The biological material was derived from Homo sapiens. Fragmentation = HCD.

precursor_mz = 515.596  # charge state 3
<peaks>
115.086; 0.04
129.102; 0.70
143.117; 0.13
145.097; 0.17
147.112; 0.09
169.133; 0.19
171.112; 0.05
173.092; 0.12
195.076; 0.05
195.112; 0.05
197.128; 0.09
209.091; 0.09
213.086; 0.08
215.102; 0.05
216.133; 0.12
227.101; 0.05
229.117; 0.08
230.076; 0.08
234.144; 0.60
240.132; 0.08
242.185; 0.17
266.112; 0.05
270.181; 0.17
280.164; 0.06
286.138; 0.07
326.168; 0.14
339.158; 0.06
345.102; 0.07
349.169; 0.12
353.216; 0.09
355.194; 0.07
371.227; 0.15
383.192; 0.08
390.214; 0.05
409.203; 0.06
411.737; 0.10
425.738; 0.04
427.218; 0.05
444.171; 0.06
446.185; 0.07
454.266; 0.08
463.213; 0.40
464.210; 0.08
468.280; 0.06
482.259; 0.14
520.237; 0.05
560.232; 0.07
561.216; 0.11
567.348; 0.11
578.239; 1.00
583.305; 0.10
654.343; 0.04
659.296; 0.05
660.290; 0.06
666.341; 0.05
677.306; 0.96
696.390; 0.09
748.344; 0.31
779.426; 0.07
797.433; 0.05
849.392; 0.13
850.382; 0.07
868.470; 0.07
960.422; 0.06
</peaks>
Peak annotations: y1 +K (147.112), y2 +S (234.144), y3 +N(deam) (349.169), y4 +N (463.213), y5 +D (578.239), y6 +V (677.306), y6^2 (339.158), y7 +A (748.344), y8 +T (849.392), b2 +LK (242.185), b3 +E (371.227), b4 +P (468.280), b5 +V (567.348), b6 +E (696.390), b7 +T (797.433), b8 +A (868.470), y1-H2O (129.102), y2-H2O (216.133), y4-NH3 (446.185), y5-H2O (560.232), y5-NH3 (561.216), y6-H2O (659.296), y9-H2O (960.422), b3-H2O (353.216), b7-H2O (779.426), b7-H2O^2 (390.214), b8-H2O^2 (425.738), AV-CO internal (143.117), TA-CO internal (145.097), PV-CO internal (169.133), AV internal (171.112), TA internal (173.092), PV internal (197.128), EP-H2O internal (209.091), VD internal (215.102), EP internal (227.101), VE internal (229.117), DN internal (230.076), AVD internal (286.138), EPV internal (326.168), DNN(deam) internal (345.102), KEP internal (355.194), PVET internal (427.218), VDNN(deam) internal (444.171), KEPV internal (454.266)
Peptide call: LKEPVETAVDNN(deam)SK
Certainty: very high, 98%
Other candidates: none close
Modifications: deamidation on N12 | Molecular formula: C65H109N17O26 | Calculated mass: 1543.7730 Da | Explained intensity: 84% | Bond coverage: 12 of 13 | Stretches of unproven order: L1-K2